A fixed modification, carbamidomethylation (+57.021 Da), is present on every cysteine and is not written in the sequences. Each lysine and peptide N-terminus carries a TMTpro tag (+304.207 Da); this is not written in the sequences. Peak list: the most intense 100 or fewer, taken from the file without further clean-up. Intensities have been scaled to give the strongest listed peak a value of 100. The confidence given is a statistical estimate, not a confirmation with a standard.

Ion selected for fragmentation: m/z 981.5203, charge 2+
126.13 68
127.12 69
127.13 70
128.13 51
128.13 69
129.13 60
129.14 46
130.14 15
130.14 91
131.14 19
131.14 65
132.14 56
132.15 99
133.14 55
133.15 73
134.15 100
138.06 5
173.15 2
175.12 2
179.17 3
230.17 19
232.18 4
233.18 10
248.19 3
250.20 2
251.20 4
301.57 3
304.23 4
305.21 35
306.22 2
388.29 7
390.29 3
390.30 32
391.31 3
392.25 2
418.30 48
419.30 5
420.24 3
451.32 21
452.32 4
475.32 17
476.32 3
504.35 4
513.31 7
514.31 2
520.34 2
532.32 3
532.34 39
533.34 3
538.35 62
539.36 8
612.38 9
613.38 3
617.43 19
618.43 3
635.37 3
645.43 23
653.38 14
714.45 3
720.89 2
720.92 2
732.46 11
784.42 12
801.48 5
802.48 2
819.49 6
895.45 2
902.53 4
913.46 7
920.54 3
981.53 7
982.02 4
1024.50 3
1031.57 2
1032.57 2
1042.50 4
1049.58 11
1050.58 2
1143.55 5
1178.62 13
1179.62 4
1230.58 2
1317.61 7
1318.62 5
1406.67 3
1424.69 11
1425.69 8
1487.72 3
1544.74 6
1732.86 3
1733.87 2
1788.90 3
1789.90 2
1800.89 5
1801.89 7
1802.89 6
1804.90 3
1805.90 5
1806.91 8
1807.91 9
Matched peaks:
  451.32 y1
  538.35 y2
  653.38 y3
  784.42 y4
  913.46 y5
  1042.50 y6
  1143.55 y7
  1230.58 y8
  1317.61 y9
  1487.72 y11
  1544.74 y12
  418.30 b1
  475.32 b2
  532.34 b3
  645.43 b4
  732.46 b5
  819.49 b6
  920.54 b7
  1049.58 b8
  1178.62 b9
  1424.69 b11
  520.34 y2-H2O
  635.37 y3-H2O
  895.45 y5-H2O
  1024.50 y6-H2O
  714.45 b5-H2O
  801.48 b6-H2O
  902.53 b7-H2O
  1031.57 b8-H2O
  1406.67 b11-H2O
  390.30 a1
  504.35 a3
  617.43 a4
  305.21 intact tag
  126.13 reporter ion
  127.12 reporter ion
  127.13 reporter ion
  128.13 reporter ion
  128.13 reporter ion
  129.13 reporter ion
  129.14 reporter ion
  130.14 reporter ion
  130.14 reporter ion
  131.14 reporter ion
  131.14 reporter ion
  132.14 reporter ion
  132.15 reporter ion
  133.14 reporter ion
  133.15 reporter ion
  134.15 reporter ion
  306.22 intact tag isotope
  391.31 a1 isotope
  419.30 b1 isotope
  452.32 y1 isotope
  476.32 b2 isotope
  533.34 b3 isotope
  539.36 y2 isotope
  618.43 a4 isotope
  802.48 b6-H2O isotope
  1032.57 b8-H2O isotope
  1050.58 b8 isotope
  1179.62 b9 isotope
  1318.62 y9 isotope
  1425.69 b11 isotope
Best candidate: LGGISSTEEMDSK 0.99
Chemical formula: C70[13C]14H142N16[15N]4O30S; Theoretical neutral mass: 1961.0273 Da; Backbone bonds with an ion: 12 of 12; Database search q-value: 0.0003; Taxon: Rattus norvegicus; Measured neutral mass: 1961.026 Da

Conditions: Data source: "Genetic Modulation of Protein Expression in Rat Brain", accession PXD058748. The sample derives from Rattus norvegicus. Sample details: material: whole brain. The protein sample was treated with trypsin for digestion. Instrument used: Orbitrap Fusion. Fragmentation used: HCD.